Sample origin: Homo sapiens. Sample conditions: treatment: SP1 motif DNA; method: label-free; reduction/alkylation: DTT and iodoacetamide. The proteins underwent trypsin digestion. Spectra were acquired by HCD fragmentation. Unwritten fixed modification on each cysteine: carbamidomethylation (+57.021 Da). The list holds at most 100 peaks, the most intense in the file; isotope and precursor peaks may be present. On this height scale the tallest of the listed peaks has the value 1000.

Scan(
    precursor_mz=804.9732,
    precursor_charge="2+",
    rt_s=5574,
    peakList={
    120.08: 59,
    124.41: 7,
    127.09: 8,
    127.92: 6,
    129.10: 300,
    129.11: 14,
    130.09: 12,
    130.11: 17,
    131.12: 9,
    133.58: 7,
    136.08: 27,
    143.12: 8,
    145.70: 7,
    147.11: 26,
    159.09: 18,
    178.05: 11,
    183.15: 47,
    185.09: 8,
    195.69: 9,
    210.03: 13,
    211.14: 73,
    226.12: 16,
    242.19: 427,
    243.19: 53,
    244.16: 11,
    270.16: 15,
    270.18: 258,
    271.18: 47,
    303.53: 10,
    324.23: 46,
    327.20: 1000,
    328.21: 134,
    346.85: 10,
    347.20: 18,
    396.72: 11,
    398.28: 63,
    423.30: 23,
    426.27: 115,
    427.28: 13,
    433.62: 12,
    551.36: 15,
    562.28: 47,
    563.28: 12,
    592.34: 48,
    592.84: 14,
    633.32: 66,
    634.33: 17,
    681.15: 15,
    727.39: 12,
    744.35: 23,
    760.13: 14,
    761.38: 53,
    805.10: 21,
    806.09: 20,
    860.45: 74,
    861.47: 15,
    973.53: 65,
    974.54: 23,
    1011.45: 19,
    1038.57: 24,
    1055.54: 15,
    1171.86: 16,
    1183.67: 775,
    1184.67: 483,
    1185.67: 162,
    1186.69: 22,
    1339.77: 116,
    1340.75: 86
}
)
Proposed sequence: (carb)-LLGVPIIVQASQAEK (almost certain, 99%)
Elemental formula: C72H125N19O22; Precursor error: +4.5 ppm; Bonds covered: 10 of 14; Protein: Probable RNA-binding protein 23 (RBM23, Q86U06); Residues: 231-245; Taxon: Homo sapiens; Observed mass: 1607.932 Da
Labelled peaks:
y1	147.11
y3	347.20
y5	562.28
y6	633.32
y7	761.38
y8	860.45
y9	973.53
y11	1183.67
y11(2+)	592.34
y13	1339.77
b2	270.18
b3	327.20
b4	426.27
y1-NH3	130.09
y7-NH3	744.35
a1	129.10
a2	242.19
a4	398.28
int(PI-CO)	183.15
int(PI)	211.14
int(PII)	324.23
int(VPII)	423.30
int(PIIVQ)	551.36
a1 isotope	130.11
a2 isotope	243.19
b2 isotope	271.18
b3 isotope	328.21
b4 isotope	427.28
y5 isotope	563.28
y11(2+) isotope	592.84
y9 isotope	974.54
y11 isotope	1184.67
y11 2nd isotope	1185.67
y11 3rd isotope	1186.69